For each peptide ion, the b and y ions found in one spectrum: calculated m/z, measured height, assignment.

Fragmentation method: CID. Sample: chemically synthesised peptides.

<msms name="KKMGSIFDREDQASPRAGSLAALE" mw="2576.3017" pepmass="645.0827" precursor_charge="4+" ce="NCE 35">
<mass>215.797 223.133 257.197 261.145 303.162 323.191 332.182 355.195 388.238 398.210 403.219 436.552 444.251 445.259 454.239 479.238 492.777 502.917 516.303 531.928 532.289 532.291 536.293 564.279 571.812 595.962 596.811 603.335 616.312 635.841 639.992 654.324 660.356 693.355 718.354 725.704 731.393 749.383 757.876 792.444 797.388 835.926 845.914 887.495 893.440 907.471 923.965 959.484 984.547 987.994 1023.516 1031.510 1063.572 1067.032 1071.579 1088.052 1123.571 1142.616 1159.089 1161.063 1192.614 1270.675 1593.769</mass>
<i>1 1 6 183 2 5 43 4 6 8 19 4 13 6 4 6 4 24 99 36 50 50 17 8 60 122 46 21 44 164 3 20 10 8 14 172 36 1000 15 16 30 7 31 12 86 7 8 2 8 3 10 10 5 6 3 8 3 15 148 5 2 2 1</i>
<annotation>"b6+++" "b4++" "b2" "y2" "b8+++" "b6++" "y3" "b9+++" "b3" "b10+++" "y4" "b11+++" "y9++" "b4" "b8++" "b12+++" "y10++" "b13+++" "y5" "b14+++" "b9++" "b5" "y11++" "b15+++" "y12++" "y17+++" "b10++" "y6" "b16+++" "y13++" "b17+++" "b11++" "y7" "y14++" "b12++" "b20+++" "y8" "b21+++" "y15++" "b7" "b14++" "y16++" "b15++" "y9" "y17++" "b8" "b16++" "b17++" "y10" "b18++" "y19++" "b19++" "b9" "y20++" "y11" "b20++" "b21++" "y12" "b22++" "y22++" "b10" "y13" "b14"</annotation>
</msms>

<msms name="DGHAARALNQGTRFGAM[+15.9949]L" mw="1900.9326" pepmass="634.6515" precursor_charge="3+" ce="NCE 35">
<mass>191.079 279.137 304.649 310.115 340.167 350.174 381.152 396.709 406.210 407.196 434.721 452.189 453.731 498.750 517.760 546.271 554.264 596.794 612.314 674.845 679.327 710.365 725.883 748.379 761.401 776.890 792.411 796.920 811.413 812.409 865.449 868.435 885.926 906.454 996.493 1034.513 1091.534 1110.536 1192.582 1223.620 1294.657 1495.751</mass>
<i>2 43 38 150 45 13 86 85 7 21 14 43 85 25 127 119 97 253 55 156 36 53 68 54 517 56 71 1000 81 526 39 209 591 58 42 12 5 39 1 3 5 1</i>
<annotation>"b4++" "y2" "b6++" "b3" "b7++" "y3" "b4" "b8++" "y7++" "y4" "y8++" "b5" "b9++" "y9++" "b10++" "b11++" "y5" "b12++" "y11++" "b13++" "b7" "y6" "y13++" "b14++" "y14++" "b15++" "b8" "y15++" "y7" "b16++" "y16++" "y8" "b17++" "b9" "y9" "b10" "b11" "y10" "b12" "y11" "y12" "b14"</annotation>
</msms>

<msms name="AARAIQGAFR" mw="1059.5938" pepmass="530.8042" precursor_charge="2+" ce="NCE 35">
<mass>175.119 242.156 299.183 306.185 322.187 334.696 346.198 370.214 370.220 393.224 443.748 450.246 459.767 483.304 495.286 578.305 611.362 668.384 691.389 739.421 762.426 886.489</mass>
<i>326 183 281 22 105 30 19 94 94 84 44 455 101 256 84 547 345 206 508 764 1000 592</i>
<annotation>"y1" "b5++" "b3" "b6++" "y2" "b7++" "y6++" "b8++" "b4" "y3" "b9++" "y4" "y8++" "b5" "y9++" "y5" "b6" "b7" "y6" "b8" "y7" "b9"</annotation>
</msms>

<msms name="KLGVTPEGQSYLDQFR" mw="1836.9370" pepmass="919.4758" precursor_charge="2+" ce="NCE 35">
<mass>299.208 322.187 398.276 450.246 499.269 499.324 557.270 565.273 596.377 637.343 670.318 678.357 720.841 725.419 770.376 782.441 798.886 832.420 841.420 855.428 910.499 928.452 997.531 1056.511 1113.532 1160.595 1242.575 1273.679 1339.628 1388.706 1440.675 1516.764 1539.744 1596.765 1663.833 1709.849</mass>
<i>7 14 49 249 123 123 2 59 4 1 207 59 120 89 4 21 36 5 48 178 379 123 19 26 248 26 44 37 1000 254 335 13 31 80 19 21</i>
<annotation>"b3" "y2" "b4" "y3" "b10++" "b5" "y9++" "y4" "b6" "b12++" "y11++" "y5" "y12++" "b7" "y13++" "b8" "y14++" "b15++" "y6" "y15++" "b9" "y7" "b10" "y8" "y9" "b11" "y10" "b12" "y11" "b13" "y12" "b14" "y13" "y14" "b15" "y15"</annotation>
</msms>

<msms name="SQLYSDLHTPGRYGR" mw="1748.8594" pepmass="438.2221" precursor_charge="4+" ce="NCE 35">
<mass>175.119 184.440 198.106 203.447 216.098 232.140 276.156 304.667 315.167 329.182 352.861 353.193 391.204 395.204 403.717 452.562 472.246 472.727 492.245 506.916 523.251 525.923 528.789 551.305 554.950 579.277 586.302 600.288 608.326 629.818 678.339 694.304 705.379 711.350 767.892 788.381 806.427 807.388 944.447</mass>
<i>10 2 38 2 554 5 7 3 66 139 1000 1000 32 22 95 8 84 84 28 211 12 24 46 26 22 12 47 41 24 360 27 73 4 47 1 1 1 2 1</i>
<annotation>"y1" "y4+++" "y3++" "y5+++" "b2" "y2" "y4++" "y5++" "y8+++" "b3" "y9+++" "y6++" "y10+++" "y3" "y7++" "b12+++" "y8++" "b8++" "b4" "b13+++" "b9++" "b14+++" "y9++" "y4" "y14+++" "b5" "y10++" "b11++" "y5" "y11++" "b12++" "b6" "y6" "y12++" "y13++" "b14++" "y7" "b7" "b8"</annotation>
</msms>

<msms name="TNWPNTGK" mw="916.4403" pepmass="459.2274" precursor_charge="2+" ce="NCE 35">
<mass>147.113 204.134 216.098 258.642 305.182 351.682 402.177 408.704 419.225 499.230 516.278 613.273 702.357 714.321 771.342 816.400</mass>
<i>7 16 369 3 15 111 321 46 44 13 751 8 1000 16 6 7</i>
<annotation>"y1" "y2" "b2" "y5++" "y3" "y6++" "b3" "y7++" "y4" "b4" "y5" "b5" "y6" "b6" "b7" "y7"</annotation>
</msms>

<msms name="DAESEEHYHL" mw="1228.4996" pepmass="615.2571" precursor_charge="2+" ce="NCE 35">
<mass>187.071 269.161 316.114 349.666 403.146 414.188 432.224 457.704 522.225 532.189 549.710 557.744 569.283 661.231 698.326 798.290 827.368 914.400 961.353 1043.443 1098.412 1114.480</mass>
<i>75 93 113 9 37 20 184 283 401 59 1000 451 259 43 259 176 221 704 148 128 47 1</i>
<annotation>"b2" "y2" "b3" "y5++" "b4" "y6++" "y3" "y7++" "y8++" "b5" "b9++" "y9++" "y4" "b6" "y5" "b7" "y6" "y7" "b8" "y8" "b9" "y9"</annotation>
</msms>

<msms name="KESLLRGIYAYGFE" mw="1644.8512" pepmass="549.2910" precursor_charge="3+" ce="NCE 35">
<mass>173.092 258.145 286.176 295.129 345.177 352.150 364.227 449.279 458.261 515.214 530.811 538.264 566.330 571.345 586.251 647.861 651.348 676.372 727.446 749.906 759.385 784.468 862.398 897.552 919.420 1060.615 1131.652 1188.605 1351.737</mass>
<i>1 2 1 65 1 43 4 32 6 58 30 19 78 8 12 212 4 362 3 1000 13 2 2 2 1 1 1 1 1</i>
<annotation>"b3++" "b2" "b5++" "y2" "b3" "y3" "b6++" "b8++" "b4" "y4" "b9++" "y9++" "b10++" "b5" "y5" "b11++" "y11++" "b12++" "b6" "b13++" "y13++" "b7" "y7" "b8" "y8" "b9" "b10" "y10" "b12"</annotation>
</msms>

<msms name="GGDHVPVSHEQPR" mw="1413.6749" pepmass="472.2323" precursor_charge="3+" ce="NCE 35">
<mass>136.589 175.119 230.077 265.140 272.172 282.132 331.666 333.670 367.136 375.182 377.186 400.230 426.720 443.712 466.204 475.246 508.233 524.780 529.273 563.257 572.263 593.310 650.823 662.326 666.332 679.334 749.358 753.364 852.432 886.417 949.485 1015.459 1048.553 1143.518</mass>
<i>1 22 10 1 91 15 20 379 124 27 256 235 77 170 1000 130 178 397 558 40 66 61 25 107 137 16 99 220 20 4 54 2 1 1</i>
<annotation>"y2++" "y1" "b3" "y4++" "y2" "b6++" "b7++" "y5++" "b4" "b8++" "y6++" "y3" "y7++" "b9++" "b5" "y8++" "b10++" "y9++" "y4" "b6" "b11++" "y10++" "y11++" "b7" "y5" "y12++" "b8" "y6" "y7" "b9" "y8" "b10" "y9" "b11"</annotation>
</msms>

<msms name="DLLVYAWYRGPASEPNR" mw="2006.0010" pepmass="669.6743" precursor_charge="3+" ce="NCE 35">
<mass>229.118 258.132 337.167 342.202 385.693 386.215 414.204 441.271 492.254 515.257 573.786 590.811 602.289 604.334 619.322 673.326 675.371 702.344 703.367 746.883 770.379 783.876 811.404 827.401 833.410 859.930 861.451 889.952 916.952 946.494 983.502 1024.514 1180.615 1237.636</mass>
<i>76 2 2 188 12 61 46 148 84 14 165 276 37 81 26 2 17 205 73 8 23 1000 21 208 583 5 42 369 2 5 2 24 28 4</i>
<annotation>"b2" "y4++" "y6++" "b3" "y7++" "y3" "y8++" "b4" "y9++" "y4" "y10++" "b9++" "y5" "b5" "b10++" "y6" "b6" "y12++" "b12++" "b13++" "y7" "y13++" "b14++" "y8" "y14++" "b15++" "b7" "y15++" "b16++" "y16++" "y9" "b8" "b9" "b10"</annotation>
</msms>

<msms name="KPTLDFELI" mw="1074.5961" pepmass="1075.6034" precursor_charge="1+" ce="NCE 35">
<mass>327.203 374.229 440.287 521.297 555.314 636.324 702.382 749.408 831.425 850.456 944.509 947.508</mass>
<i>2 5 30 2 162 2 135 14 444 19 1000 77</i>
<annotation>"b3" "y3" "b4" "y4" "b5" "y5" "b6" "y6" "b7" "y7" "b8" "y8"</annotation>
</msms>